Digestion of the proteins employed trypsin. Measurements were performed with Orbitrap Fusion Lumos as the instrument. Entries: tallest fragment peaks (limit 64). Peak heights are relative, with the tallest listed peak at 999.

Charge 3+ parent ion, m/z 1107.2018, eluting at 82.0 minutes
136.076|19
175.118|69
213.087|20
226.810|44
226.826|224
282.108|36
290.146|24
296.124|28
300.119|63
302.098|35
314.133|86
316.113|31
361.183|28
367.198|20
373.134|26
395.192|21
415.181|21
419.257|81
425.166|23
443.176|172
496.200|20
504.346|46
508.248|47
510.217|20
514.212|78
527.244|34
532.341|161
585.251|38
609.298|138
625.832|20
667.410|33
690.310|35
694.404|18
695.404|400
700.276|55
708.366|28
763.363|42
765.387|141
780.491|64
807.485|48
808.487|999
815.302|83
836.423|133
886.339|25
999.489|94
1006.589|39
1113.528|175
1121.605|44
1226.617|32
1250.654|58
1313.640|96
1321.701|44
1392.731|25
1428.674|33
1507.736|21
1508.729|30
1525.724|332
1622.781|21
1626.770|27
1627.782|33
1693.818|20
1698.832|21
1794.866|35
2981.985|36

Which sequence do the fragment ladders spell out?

In neutral form, the 3+ precursor at m/z 1107.2018 has a mass of 3318.584 Da.

y ions: C-terminus first, starting mass water plus a proton (19.018):
y1 175.118: +156.100 = R
y2 290.146: +115.028 = D
y3 361.183: +71.037 = A
y4 508.248: +147.065 = F
y5 609.298: +101.050 = T
y6 708.366: +99.068 = V
y7 765.387: +57.021 = G
y8 836.423: +71.036 = A
y9 999.489: +163.066 = Y
y10 1113.528: +114.039 = N
y11 1226.617: +113.089 = L/I
y12 1313.640: +87.023 = S
y13 1428.674: +115.034 = D
y14 1525.724: +97.050 = P
y15 1626.770: +101.046 = T
The last y ion falls 1692.82 short of MH+, which corresponds to a gap, not read here

b ladder, read from the N-terminal end, beginning with a proton (1.007):
b1 419.257: +418.250 = N with the terminal +304.21
b2 532.341: +113.084 = L/I
b3 695.404: +163.063 = Y
b4 808.487: +113.083 = L/I
b6 1006.589: +198.102 = perhaps P + T (order unknown)
b7 1121.605: +115.016 = D
b8 1250.654: +129.049 = E
b9 1321.701: +71.047 = A
b10 1392.731: +71.030 = A
b12 1622.781: +230.050 = a mass that would fit D + D
b13 1693.818: +71.037 = A
b14 1794.866: +101.048 = T

Putting the steps together: (tmtpro)-NLYL[gap 198.102]DEAA[gap 230.050]ATPDSLNYAGVTFADR. This is not a full sequence. Leu and Ile weigh the same, so both are written L.

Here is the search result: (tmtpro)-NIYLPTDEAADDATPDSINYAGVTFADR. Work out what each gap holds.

PT weighs 198.100, for the gap of 198.102.
DD weighs 230.054, for the gap of 230.050.
The whole peptide comes to 3318.585 Da, against 3318.584 measured.

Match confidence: very high, 99%
Explained peaks: imm. Y at 136.076, y1 at 175.118, int. PD at 213.087, int. PDS-H2O at 282.108, y2 at 290.146, int. PTD-H2O at 296.124, int. PDS at 300.119, int. ADD at 302.098, int. PTD at 314.133, int. DEA at 316.113, y3 at 361.183, int. AADD at 373.134, b1 at 419.257, int. PTDE at 443.176, a2 at 504.346, y4 at 508.248, int. PTDEA at 514.212, int. PDSIN at 527.244, b2 at 532.341, int. PTDEAA at 585.251, y5 at 609.298, a3 at 667.410, int. PDSINY at 690.310, b3 at 695.404, y6 at 708.366, y14++ at 763.363, y7 at 765.387, a4 at 780.491, b4 at 808.487, y8 at 836.423, y9 at 999.489, b6 at 1006.589, y10 at 1113.528, b7 at 1121.605, y11 at 1226.617, b8 at 1250.654, y12 at 1313.640, b9 at 1321.701, b10 at 1392.731, y13 at 1428.674, y14 at 1525.724, b12 at 1622.781, y15 at 1626.770, y15 isotope at 1627.782, b13 at 1693.818, b14 at 1794.866